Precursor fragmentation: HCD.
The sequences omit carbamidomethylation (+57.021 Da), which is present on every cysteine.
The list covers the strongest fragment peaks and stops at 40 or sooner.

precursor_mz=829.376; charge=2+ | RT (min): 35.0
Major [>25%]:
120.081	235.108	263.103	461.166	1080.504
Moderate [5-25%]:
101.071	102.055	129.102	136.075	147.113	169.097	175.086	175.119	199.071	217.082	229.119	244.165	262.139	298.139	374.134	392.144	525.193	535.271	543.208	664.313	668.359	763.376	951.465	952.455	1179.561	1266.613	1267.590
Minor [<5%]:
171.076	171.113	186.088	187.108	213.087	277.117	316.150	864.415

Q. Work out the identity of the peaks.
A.
102.055	E immonium
120.081	F immonium
129.102	y(1)-H2O
147.113	y(1)
169.097	int SV-H2O
187.108	int SV
199.071	int ES-H2O
217.082	int ES
229.119	int VE
235.108	a(2)
262.139	y(2)
263.103	b(2)
277.117	int FE
298.139	int ESV-H2O
316.150	int ESV
374.134	b(3)-H2O
392.144	b(3)
461.166	b(4)-H2O
535.271	y(5)
664.313	y(6)
763.376	y(7)
951.465	y(9)
1080.504	y(10)
1179.561	y(11)
1266.613	y(12)

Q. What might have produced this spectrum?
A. DFESVESTVESSVDK (99%)

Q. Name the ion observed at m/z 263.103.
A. The m/z 263.103 peak is b(2), meaning the first 2 residues (DF), charge 1+.

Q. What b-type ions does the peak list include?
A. b2 and b3.

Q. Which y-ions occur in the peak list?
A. y1, y2, y5, y6, y7, y9, y10, y11 and y12.

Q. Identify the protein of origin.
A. Formin-like protein 2 (FMNL2, Q96PY5), residues 150 to 164.